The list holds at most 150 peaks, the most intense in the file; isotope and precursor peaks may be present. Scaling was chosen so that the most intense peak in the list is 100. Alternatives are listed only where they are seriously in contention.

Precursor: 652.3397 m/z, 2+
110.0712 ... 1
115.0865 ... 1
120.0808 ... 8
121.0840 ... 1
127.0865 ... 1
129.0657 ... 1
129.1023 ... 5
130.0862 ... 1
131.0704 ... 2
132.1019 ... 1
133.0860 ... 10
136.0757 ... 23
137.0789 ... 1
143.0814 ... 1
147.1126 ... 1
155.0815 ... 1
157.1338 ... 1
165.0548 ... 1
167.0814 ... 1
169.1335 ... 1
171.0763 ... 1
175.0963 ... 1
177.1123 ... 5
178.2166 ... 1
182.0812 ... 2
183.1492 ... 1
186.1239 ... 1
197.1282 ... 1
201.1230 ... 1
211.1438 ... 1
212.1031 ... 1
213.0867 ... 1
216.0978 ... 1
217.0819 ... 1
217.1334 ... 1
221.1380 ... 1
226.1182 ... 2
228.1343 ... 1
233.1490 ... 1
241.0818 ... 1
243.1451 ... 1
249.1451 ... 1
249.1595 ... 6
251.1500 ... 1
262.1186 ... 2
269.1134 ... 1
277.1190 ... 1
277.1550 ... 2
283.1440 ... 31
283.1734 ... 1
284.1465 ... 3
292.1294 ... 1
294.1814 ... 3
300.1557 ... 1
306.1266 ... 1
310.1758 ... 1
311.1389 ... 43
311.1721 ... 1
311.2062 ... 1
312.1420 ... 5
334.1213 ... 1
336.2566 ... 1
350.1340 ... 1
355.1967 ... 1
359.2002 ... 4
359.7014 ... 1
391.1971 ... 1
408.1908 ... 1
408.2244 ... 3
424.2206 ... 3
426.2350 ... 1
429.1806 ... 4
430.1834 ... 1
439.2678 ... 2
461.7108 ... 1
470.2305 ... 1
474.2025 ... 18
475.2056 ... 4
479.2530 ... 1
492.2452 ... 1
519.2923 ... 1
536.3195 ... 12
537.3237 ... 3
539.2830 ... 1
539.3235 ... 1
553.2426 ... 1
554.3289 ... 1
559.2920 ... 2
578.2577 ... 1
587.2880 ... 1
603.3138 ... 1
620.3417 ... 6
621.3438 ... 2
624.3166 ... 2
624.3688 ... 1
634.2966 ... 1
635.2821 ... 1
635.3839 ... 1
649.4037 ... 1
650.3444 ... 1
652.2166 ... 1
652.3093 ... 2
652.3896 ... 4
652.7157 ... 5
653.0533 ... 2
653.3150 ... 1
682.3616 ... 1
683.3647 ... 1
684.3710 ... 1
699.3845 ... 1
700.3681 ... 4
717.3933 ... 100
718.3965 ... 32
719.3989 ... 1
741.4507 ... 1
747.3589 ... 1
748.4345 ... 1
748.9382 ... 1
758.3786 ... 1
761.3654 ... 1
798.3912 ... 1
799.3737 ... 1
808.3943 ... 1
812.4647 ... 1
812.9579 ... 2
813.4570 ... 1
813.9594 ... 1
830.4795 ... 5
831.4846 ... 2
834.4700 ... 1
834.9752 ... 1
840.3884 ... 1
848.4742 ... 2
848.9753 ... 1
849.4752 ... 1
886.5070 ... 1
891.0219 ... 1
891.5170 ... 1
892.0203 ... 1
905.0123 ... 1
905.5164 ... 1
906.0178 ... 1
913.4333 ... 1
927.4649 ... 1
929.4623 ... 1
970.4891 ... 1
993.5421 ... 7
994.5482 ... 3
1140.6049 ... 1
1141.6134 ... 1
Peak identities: y1 +Y at 182.08; y2 +K at 310.18; y3 +N at 424.22; y5 +PV at 620.34; y6 +P at 717.39; y6(2+) at 359.20; y7 +I at 830.48; y8 +Y at 993.54; y9 +F at 1140.60; b2 +YF at 311.14; b3 +Y at 474.20; b4 +I at 587.29; y5-17 at 603.31; y6-17 at 700.37; a2 at 283.14; a4 at 559.29; internal-PV-28 at 169.13; internal-IP-28 at 183.15; internal-PV at 197.13; internal-IP at 211.14; internal-NK at 243.15; internal-YI-28 at 249.16; internal-YI at 277.16; internal-PPV at 294.18; internal-PVN at 311.17; internal-PPVN at 408.22; internal-PVNK at 439.27; internal-PPVNK at 536.32; F immonium at 120.08; Y immonium at 136.08; F immonium M+1 at 121.08; Y immonium M+1 at 137.08; a2 M+1 at 284.15; b2 M+1 at 312.14; y6(2+) M+1 at 359.70; b3 M+1 at 475.21; internal-PPVNK M+1 at 537.32; y5 M+1 at 621.34; y6 M+1 at 718.40; y6 M+2 at 719.40; y7 M+1 at 831.48; y8 M+1 at 994.55; y9 M+1 at 1141.61
Peptide call: YFYIPPVNKY (near certain, 99%)
Modifications: none
Formula: C67H90N12O15
Calculated mass: 1302.6649 Da
Share of listed intensity explained: 74%
Protein: Arylamine N-acetyltransferase 2 (NAT2, P11245)
Location: 92-101
Taxon: Homo sapiens
Observed mass: 1302.665 Da
Order not fixed by the main ion series: P6-V7

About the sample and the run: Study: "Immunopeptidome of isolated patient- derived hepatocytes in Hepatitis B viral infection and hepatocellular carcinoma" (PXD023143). Organism of origin: Homo sapiens. Sample conditions: extract: HLA-I bound peptides (immunoprecipitation). Proteolytic digestion was not part of the sample preparation. Setup: Orbitrap Fusion Lumos, HCD.